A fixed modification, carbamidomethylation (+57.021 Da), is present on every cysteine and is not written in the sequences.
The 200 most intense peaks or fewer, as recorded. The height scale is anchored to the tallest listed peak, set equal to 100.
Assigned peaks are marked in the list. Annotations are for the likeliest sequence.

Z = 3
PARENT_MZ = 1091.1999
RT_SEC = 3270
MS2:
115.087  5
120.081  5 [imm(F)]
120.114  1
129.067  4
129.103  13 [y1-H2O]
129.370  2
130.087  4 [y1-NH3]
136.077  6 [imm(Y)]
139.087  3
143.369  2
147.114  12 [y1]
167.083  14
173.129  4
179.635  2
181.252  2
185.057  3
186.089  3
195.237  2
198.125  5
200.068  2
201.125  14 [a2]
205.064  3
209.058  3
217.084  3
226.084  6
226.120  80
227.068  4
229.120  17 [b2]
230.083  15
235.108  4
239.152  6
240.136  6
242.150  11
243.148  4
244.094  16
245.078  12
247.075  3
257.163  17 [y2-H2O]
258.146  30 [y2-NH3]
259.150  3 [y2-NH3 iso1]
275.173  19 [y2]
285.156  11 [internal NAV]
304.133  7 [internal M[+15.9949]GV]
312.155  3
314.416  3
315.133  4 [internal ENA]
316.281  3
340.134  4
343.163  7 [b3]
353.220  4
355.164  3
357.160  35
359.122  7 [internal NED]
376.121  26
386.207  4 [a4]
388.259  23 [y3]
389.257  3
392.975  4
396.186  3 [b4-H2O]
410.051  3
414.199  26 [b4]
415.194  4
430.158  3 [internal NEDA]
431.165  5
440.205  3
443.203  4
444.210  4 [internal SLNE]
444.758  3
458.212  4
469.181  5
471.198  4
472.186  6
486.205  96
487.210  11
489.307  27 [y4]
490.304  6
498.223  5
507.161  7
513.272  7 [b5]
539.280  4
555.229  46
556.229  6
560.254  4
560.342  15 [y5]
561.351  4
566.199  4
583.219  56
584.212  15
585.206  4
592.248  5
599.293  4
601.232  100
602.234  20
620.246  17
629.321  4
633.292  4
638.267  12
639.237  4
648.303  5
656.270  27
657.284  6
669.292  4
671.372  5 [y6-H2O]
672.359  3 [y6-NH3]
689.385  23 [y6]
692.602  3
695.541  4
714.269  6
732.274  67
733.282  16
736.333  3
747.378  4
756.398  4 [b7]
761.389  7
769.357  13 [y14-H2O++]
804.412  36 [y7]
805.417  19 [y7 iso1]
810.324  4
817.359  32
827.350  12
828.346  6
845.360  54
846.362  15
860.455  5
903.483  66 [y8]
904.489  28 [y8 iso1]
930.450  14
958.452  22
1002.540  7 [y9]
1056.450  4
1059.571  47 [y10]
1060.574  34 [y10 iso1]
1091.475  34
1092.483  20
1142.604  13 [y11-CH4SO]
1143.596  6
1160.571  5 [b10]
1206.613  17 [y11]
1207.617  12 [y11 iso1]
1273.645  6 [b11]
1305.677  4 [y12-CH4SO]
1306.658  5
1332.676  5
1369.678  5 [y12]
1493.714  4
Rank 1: VENAVKDFQELSLNEDAYM[+15.9949]GVVDEATLQK
Match probability: 0.99
Could also be: none
PTMs: oxidation on M19
Formula: C141H223N35O52S
Theoretical neutral mass: 3270.5602 Da
Precursor mass error: +5.4 ppm
Bond coverage: 19 of 28
Protein: Izumo sperm-egg fusion protein 1 (IZUMO1, Q8IYV9)
Protein positions: 57-85
Order taken from the database: V1-E2, K6-D7, F8-E10, S12-A17

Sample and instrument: The sample material stems from Homo sapiens. The peptides result from digestion with trypsin. The data were collected using HCD fragmentation.